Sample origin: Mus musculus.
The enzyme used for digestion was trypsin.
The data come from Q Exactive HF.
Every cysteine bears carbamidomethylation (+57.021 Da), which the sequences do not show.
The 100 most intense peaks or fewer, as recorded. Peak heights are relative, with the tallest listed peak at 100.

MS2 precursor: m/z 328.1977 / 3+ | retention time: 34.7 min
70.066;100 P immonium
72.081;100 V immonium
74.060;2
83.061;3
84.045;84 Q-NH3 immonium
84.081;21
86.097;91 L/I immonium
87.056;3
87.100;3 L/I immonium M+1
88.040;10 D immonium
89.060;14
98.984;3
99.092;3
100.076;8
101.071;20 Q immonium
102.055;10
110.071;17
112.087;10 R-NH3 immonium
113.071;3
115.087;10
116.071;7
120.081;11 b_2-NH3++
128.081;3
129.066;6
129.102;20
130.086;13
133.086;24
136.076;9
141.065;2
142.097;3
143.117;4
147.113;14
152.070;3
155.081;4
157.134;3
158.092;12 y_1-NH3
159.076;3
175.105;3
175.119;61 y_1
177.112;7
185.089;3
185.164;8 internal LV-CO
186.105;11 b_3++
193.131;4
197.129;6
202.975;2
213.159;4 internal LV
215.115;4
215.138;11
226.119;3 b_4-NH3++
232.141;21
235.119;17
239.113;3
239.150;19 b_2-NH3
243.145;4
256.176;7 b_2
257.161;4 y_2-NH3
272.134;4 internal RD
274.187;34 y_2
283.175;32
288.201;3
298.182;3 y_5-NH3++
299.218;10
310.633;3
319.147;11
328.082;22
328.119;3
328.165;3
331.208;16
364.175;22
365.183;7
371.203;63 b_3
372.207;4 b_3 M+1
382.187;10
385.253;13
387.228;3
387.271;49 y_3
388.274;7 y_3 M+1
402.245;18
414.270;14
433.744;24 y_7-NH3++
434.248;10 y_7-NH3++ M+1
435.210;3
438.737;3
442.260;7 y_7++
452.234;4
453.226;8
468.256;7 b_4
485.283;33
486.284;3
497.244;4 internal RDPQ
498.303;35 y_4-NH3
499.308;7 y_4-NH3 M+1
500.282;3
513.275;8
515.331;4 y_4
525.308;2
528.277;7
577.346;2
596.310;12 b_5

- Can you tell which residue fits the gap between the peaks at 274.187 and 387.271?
  The spacing of 113.084 matches leucine or isoleucine (L/I), whose residue mass is 113.084.

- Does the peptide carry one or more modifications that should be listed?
  None to report.

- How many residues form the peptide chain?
  A total of 8 residues.

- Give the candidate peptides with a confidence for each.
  {"VRDPQLVR": "99%"}

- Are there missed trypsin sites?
  1 missed: after R2.